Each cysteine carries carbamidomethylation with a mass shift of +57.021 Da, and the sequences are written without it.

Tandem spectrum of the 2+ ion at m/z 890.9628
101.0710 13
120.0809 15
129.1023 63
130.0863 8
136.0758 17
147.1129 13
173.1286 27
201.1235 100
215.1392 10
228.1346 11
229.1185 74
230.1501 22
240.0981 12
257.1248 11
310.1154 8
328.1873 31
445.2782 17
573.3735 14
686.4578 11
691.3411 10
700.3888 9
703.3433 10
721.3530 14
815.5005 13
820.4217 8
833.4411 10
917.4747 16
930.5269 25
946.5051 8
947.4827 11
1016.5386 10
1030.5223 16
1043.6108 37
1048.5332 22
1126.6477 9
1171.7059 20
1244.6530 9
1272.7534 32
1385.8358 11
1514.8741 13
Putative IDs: no reliable match
Measured neutral mass: 1779.911 Da

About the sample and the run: Organism: Borreliella burgdorferi. The sample: run type: fraction series; strain: B31-5A4; extract: total proteome, high pH reversed-phase fractionation; fraction: fraction 7.